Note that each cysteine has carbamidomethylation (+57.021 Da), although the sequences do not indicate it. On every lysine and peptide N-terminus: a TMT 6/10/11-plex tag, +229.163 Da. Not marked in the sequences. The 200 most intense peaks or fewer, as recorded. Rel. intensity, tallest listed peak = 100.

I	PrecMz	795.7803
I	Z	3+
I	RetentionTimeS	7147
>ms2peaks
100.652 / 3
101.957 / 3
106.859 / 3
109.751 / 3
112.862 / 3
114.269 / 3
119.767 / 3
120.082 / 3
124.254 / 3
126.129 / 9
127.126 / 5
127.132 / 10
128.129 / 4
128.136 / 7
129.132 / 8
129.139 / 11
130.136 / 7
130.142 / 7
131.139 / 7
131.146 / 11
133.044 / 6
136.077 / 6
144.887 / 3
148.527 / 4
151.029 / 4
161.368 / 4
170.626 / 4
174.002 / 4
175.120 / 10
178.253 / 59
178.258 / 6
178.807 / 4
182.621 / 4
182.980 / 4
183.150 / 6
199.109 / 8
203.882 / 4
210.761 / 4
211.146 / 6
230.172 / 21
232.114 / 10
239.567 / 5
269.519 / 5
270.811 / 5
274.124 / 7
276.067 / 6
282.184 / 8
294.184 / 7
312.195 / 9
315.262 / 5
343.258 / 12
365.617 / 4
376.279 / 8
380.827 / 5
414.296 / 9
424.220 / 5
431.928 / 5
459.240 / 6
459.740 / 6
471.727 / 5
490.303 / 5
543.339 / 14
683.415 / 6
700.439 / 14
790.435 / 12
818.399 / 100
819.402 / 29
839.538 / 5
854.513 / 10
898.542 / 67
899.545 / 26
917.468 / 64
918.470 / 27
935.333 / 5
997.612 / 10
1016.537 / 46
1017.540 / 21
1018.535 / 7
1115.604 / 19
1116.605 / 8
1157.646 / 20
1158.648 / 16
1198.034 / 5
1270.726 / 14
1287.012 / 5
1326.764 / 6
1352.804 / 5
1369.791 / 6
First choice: LAECDVVVICVPTPLTITR
P(correct): 99%
Also possible: none
Modifications: only the fixed ones; Precursor mass error: +7.6 ppm; Backbone bonds with an ion: 13 of 18; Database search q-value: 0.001; Taxon: Desulfitobacterium hafniense; Neutral mass: 2384.319 Da
Peak annotations: 126.129 tag reporter; 127.126 tag reporter; 127.132 tag reporter; 128.129 tag reporter; 128.136 tag reporter; 129.132 tag reporter; 129.139 tag reporter; 130.136 tag reporter; 130.142 tag reporter; 131.139 tag reporter; 131.146 tag reporter; 133.044 immonium C(cam); 175.120 y1; 183.150 int PL-28; 199.109 int PT; 211.146 int PL; 230.172 tag ion; 274.124 int IC; 276.067 int CD; 294.184 int TPL-18; 312.195 int TPL; 315.262 a1; 343.258 b1; 414.296 b2; 490.303 y4; 543.339 b3; 683.415 y6-17; 700.439 y6; 818.399 b5; 819.402 b5 13C; 898.542 y8; 899.545 y8 13C; 917.468 b6; 918.470 b6 13C; 997.612 y9; 1016.537 b7; 1017.540 b7 13C; 1018.535 b7 13C2; 1115.604 b8; 1116.605 b8 13C; 1157.646 y10; 1158.648 y10 13C; 1270.726 y11; 1369.791 y12

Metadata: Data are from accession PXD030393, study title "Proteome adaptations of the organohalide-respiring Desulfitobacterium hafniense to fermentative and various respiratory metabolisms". Sample species: Desulfitobacterium hafniense DCB-2. Sample conditions: strain: DCB-2; material: cells; extract: OFF-Gel peptide fraction; fraction: 02. The protein sample was treated with trypsin for digestion. Mass spectrometer: Orbitrap Fusion Lumos. Fragmentation method: HCD.